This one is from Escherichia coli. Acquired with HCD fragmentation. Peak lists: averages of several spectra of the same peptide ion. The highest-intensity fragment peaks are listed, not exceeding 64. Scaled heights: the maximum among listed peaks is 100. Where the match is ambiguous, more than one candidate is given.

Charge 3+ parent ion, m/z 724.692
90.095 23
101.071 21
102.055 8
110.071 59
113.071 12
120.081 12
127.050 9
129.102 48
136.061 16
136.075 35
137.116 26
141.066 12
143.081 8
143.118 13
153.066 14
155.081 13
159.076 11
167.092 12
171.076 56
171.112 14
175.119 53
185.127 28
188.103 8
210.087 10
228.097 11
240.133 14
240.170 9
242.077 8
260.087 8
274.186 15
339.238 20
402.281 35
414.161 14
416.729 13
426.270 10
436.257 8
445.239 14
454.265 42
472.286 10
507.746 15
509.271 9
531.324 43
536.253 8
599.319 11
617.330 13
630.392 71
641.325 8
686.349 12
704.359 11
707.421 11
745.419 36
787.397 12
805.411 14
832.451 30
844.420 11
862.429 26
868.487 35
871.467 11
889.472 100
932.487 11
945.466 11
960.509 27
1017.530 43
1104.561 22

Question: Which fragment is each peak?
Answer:
y8 889.47
y5 630.39
y1 175.12
y4 531.32
y10 1017.53
y6 745.42
y3 402.28
Imm-Y 136.08
y7 832.45
y9 960.51
y11 1104.56
y2 274.19
b2 171.11
y8 2+ 445.24
a2 143.12
y7 2+ 416.73
internal TG-H2O 141.07
internal TG 159.08
y8-H2O 871.47
y10 2+ 509.27
internal GSD-H2O 242.08
internal GSD 260.09
Imm-E 102.06

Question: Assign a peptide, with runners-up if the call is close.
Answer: VAMLSYSTGT[+57.0215]SGAGSDVEKVR (0.99)

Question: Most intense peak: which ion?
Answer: Identity of m/z 889.472: y8 - the last 8 residues (GSDVEKVR), charge 1+.

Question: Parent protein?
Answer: Phosphate acetyltransferase (pta, P0A9M8), residues 586 to 606.

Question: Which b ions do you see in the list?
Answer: b2.